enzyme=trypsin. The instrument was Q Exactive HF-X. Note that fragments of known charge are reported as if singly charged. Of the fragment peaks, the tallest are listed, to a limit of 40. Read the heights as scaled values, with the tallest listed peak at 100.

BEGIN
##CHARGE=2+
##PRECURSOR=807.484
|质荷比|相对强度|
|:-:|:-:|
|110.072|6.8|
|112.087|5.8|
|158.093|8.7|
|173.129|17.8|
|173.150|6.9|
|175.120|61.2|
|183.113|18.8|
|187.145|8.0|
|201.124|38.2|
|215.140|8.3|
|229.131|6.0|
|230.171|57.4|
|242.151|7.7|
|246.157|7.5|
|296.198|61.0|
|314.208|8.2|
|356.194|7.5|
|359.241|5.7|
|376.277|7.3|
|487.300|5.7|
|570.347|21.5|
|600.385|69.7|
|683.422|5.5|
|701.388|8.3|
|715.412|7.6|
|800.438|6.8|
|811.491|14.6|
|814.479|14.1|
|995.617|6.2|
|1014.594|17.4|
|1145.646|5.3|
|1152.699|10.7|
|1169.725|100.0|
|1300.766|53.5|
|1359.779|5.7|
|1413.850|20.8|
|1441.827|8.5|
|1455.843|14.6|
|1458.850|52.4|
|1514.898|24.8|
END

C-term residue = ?
R = arginine.

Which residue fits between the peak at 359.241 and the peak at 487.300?
Between the peaks lies a gap of 128.059, matching glutamine (Q), for which the residue mass is 128.059.

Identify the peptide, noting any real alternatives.
VTIMPK[+229.1629]DIQLAR, very strong

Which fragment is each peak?
175.120: y1
246.157: y2
359.241: y3
487.300: y4
600.385: y5
715.412: y6
1169.725: y8
1300.766: y9
1413.850: y10
1514.898: y11
201.124: b2
314.208: b3
1014.594: b7
158.093: y1-NH3
229.131: y2-NH3
1152.699: y8-NH3
183.113: b2-H2O
296.198: b3-H2O
173.129: a2
187.145: internal-TI-CO
215.140: internal-TI
242.151: internal-IQ
570.347: internal-PK[+229.1629]D
701.388: internal-MPK[+229.1629]D
811.491: internal-PK[+229.1629]DIQ
112.087: imm(R-NH3)
230.171: intact tag